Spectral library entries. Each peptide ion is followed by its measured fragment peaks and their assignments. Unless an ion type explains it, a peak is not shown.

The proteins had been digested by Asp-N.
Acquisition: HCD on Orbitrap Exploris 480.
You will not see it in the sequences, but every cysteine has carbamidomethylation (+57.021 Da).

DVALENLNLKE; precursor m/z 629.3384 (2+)
148.061:3% (y(1)), 157.134:15% (int. AL-CO), 171.113:2% (int. VA), 185.129:8% (int. AL),
187.108:100% (a(2)), 215.103:61% (b(2)), 228.134:8% (int. NL), 242.187:4% (int. LK),
243.134:2% (int. LE), 244.094:2% (int. EN), 276.156:16% (y(2)), 286.140:33% (b(3)),
342.179:3% (int. NLN), 357.177:5% (int. LEN), 389.240:4% (y(3)), 399.223:2% (b(4)),
428.215:3% (int. ALEN), 455.262:3% (int. NLNL), 471.222:4% (int. ENLN), 503.282:8% (y(4)),
616.369:5% (y(5)), 730.412:12% (y(6)), 841.444:5% (y(7)-H2O), 842.432:5% (y(7)-NH3),
859.451:24% (y(7)), 972.536:14% (y(8)), 1026.552:4% (y(9)-NH3), 1043.574:22% (y(9))
Match confidence: 99%

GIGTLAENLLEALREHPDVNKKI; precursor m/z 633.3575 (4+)
131.082:7% (int. GT-CO), 143.118:100% (a(2)), 157.134:4% (int. LA-CO), 159.077:9% (int. GT),
171.113:24% (b(2)), 185.129:5% (int. LA), 201.087:5% (int. AE), 228.135:8% (b(3)),
254.150:19% (int. IGT-H2O), 257.197:4% (int. KK), 260.198:11% (y(2)), 272.161:5% (int. IGT),
311.172:3% (b(4)-H2O), 315.130:5% (int. AEN), 329.183:5% (b(4)), 398.733:3% (y(7)-NH3 2+),
407.245:10% (y(7) 2+), 424.257:4% (b(5)-H2O), 428.217:4% (int. LAEN), 554.295:5% (int. PDVNK),
601.403:6% (y(5)), 697.053:8% (y(18) 3+), 710.405:7% (y(12) 2+), 765.927:8% (y(13)-H2O 2+),
766.427:11% (y(13)-H2O 2+ M+1), 774.928:14% (y(13) 2+), 813.487:12% (y(7)), 822.463:4% (y(14)-H2O 2+),
831.471:17% (y(14) 2+), 888.016:8% (y(15) 2+), 936.526:3% (y(16)-NH3 2+), 945.037:15% (y(16) 2+),
1000.552:4% (y(17)-H2O 2+), 1009.551:16% (y(17) 2+), 1036.555:3% (y(18)-NH3 2+), 1045.073:28% (y(18) 2+)
Match confidence: 99%

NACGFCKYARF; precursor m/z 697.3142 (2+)
120.081:14% (imm F), 133.043:57% (imm C(cam)), 136.076:5% (imm Y), 158.093:71% (a(2)),
169.061:4% (b(2)-NH3), 186.087:43% (b(2)), 204.082:4% (int. AC-CO), 218.060:13% (int. CG),
232.076:8% (int. AC), 289.134:14% (int. CK), 322.188:14% (y(2)), 329.091:6% (b(3)-NH3),
346.118:25% (b(3)), 365.129:12% (int. CGF), 386.114:4% (b(4)-NH3), 393.225:31% (y(3)),
403.139:7% (b(4)), 422.711:7% (y(6) 2+), 524.756:16% (y(8) 2+), 533.182:6% (b(5)-NH3),
556.288:45% (y(4)), 596.259:9% (y(9)-NH3 2+), 604.771:77% (y(9) 2+), 640.290:38% (y(10) 2+),
684.381:28% (y(5)), 688.799:21% (parent-NH3 2+), 827.386:6% (y(6)-NH3), 844.414:66% (y(6)),
991.482:30% (y(7)), 1031.484:5% (y(8)-NH3), 1048.504:100% (y(8)), 1191.504:5% (y(9)-NH3),
1208.536:79% (y(9))
Match confidence: 99%